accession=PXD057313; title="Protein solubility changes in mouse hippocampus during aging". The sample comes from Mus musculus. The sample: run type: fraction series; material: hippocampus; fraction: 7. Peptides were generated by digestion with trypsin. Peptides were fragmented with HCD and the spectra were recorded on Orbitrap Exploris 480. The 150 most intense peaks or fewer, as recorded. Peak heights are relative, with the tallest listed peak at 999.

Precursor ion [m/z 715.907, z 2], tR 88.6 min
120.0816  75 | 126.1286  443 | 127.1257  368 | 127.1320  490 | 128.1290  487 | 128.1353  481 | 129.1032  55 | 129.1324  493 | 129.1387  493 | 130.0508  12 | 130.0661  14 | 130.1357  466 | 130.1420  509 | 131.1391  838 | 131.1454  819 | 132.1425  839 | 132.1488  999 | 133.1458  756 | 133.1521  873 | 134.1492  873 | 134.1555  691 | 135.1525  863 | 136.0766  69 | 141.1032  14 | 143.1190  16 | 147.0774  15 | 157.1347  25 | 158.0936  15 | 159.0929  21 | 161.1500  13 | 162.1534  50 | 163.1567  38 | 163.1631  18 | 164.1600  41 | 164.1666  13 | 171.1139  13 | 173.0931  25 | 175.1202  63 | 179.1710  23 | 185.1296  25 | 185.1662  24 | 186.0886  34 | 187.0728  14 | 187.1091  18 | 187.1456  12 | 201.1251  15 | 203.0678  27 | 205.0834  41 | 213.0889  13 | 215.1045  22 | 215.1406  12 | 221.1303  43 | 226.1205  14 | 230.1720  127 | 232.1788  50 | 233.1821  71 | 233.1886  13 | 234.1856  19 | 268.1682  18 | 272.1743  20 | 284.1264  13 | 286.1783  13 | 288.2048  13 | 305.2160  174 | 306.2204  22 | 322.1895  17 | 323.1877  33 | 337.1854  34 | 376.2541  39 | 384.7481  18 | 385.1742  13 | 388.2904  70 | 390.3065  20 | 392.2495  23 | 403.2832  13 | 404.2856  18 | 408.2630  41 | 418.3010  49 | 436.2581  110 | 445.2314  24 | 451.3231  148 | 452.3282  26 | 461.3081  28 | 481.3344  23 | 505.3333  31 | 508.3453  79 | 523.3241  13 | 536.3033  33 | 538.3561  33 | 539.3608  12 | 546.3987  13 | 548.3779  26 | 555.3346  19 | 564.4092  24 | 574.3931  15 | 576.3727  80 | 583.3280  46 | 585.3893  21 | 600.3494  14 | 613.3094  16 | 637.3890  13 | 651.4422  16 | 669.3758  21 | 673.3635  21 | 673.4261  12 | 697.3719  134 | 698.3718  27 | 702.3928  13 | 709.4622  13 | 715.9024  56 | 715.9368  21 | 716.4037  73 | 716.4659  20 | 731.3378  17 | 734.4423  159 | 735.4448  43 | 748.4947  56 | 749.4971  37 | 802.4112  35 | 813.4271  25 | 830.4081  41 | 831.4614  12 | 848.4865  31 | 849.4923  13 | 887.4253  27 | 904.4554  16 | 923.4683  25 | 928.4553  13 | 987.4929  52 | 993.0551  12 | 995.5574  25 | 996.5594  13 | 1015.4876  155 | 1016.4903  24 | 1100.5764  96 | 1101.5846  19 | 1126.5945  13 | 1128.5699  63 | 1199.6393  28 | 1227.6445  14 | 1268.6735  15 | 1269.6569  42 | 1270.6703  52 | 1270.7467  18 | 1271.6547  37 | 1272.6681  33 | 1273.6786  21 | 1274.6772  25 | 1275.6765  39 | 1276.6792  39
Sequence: (+304.21)-MFNPEGK(+304.21), 95%
PTMs: a TMTpro tag on the N-terminus and a TMTpro tag on K7
Theoretical neutral mass: 1429.7885 Da
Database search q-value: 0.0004
Species: Mus musculus
Measured neutral mass: 1429.799 Da
Residues the ladder does not order: none
Explained peaks: 120.0816 -> F immonium, 126.1286 -> tag reporter, 127.1257 -> tag reporter, 127.1320 -> tag reporter, 128.1290 -> tag reporter, 128.1353 -> tag reporter, 129.1324 -> tag reporter, 129.1387 -> tag reporter, 130.1357 -> tag reporter, 130.1420 -> tag reporter, 131.1391 -> tag reporter, 131.1454 -> tag reporter, 132.1425 -> tag reporter, 132.1488 -> tag reporter, 133.1458 -> tag reporter, 133.1521 -> tag reporter, 134.1492 -> tag reporter, 134.1555 -> tag reporter, 135.1525 -> tag reporter, 284.1264 -> int PEG, 305.2160 -> cleaved tag, 306.2204 -> cleaved tag isotope, 408.2630 -> a(1), 436.2581 -> b(1), 451.3231 -> y(1), 452.3282 -> y(1) isotope, 508.3453 -> y(2), 555.3346 -> a(2), 583.3280 -> b(2), 637.3890 -> y(3), 669.3758 -> a(3), 697.3719 -> b(3), 698.3718 -> b(3) isotope, 715.9024 -> precursor^2, 716.4037 -> precursor^2 isotope, 734.4423 -> y(4), 735.4448 -> y(4) isotope, 831.4614 -> y(5)-NH3, 848.4865 -> y(5), 849.4923 -> y(5) isotope, 923.4683 -> b(5), 995.5574 -> y(6), 996.5594 -> y(6) isotope